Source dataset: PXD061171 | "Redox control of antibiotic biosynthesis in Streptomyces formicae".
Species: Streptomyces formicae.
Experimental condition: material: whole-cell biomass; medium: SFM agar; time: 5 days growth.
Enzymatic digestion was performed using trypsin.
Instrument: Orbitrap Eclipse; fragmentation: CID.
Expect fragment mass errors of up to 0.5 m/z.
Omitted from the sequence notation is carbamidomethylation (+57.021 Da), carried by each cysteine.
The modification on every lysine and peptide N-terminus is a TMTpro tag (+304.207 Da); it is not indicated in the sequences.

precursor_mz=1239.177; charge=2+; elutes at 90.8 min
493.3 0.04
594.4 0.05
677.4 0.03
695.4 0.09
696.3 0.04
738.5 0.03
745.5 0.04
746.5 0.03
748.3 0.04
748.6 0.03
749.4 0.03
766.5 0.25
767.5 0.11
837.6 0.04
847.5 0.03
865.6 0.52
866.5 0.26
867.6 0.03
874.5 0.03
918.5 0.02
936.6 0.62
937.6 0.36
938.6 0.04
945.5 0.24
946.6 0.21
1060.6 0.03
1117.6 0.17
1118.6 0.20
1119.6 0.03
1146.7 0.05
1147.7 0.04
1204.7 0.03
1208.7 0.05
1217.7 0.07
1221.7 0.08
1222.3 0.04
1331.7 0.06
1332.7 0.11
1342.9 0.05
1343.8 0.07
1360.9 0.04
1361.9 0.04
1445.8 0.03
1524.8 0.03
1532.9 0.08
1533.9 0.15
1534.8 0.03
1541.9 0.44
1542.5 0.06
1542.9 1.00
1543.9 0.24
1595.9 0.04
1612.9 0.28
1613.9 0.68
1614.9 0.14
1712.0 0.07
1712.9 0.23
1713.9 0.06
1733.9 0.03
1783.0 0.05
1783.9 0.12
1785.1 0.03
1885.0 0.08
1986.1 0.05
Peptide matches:
  STTTAVAPLTIGDAETLVDAAR (99%)
Modifications: only the fixed ones; Molecular formula: C100[13C]7H182N26[15N]2O38; Calculated monoisotopic mass: 2476.3345 Da; Matched intensity: 55%; Bonds covered: 12 of 21; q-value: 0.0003; Protein match: PduO (KY5_4025c, A0A291QC52); Residues whose order the peaks leave open: S1-T2, P8-L9, T10-I11, T16-R22
Labelled peaks: 936.6 b7 | 865.6 b6 | 1541.9 y15 | 937.6 b7 isotope | 1612.9 y16 | 866.5 b6 isotope | 766.5 b5 | 945.5 y9 | 1118.6 a9 | 1117.6 y11 | 767.5 b5 isotope | 695.4 b4 | 1532.9 b13 | 1343.8 b11-17 | 1712.0 y17 | 1331.7 y13 | 1342.9 b11-18 | 1146.7 b9 | 594.4 b3 | 1783.0 y18 | 837.6 a6 | 745.5 y7 | 1147.7 b9 isotope | 1595.9 y16-17 | 1360.9 b11 | 696.3 b4 isotope | 493.3 b2 | 748.3 b5-18 | 677.4 b4-18 | 1524.8 y15-17 | 847.5 b6-18 | 1060.6 y10 | 738.5 a5 | 874.5 y8 | 918.5 b7-18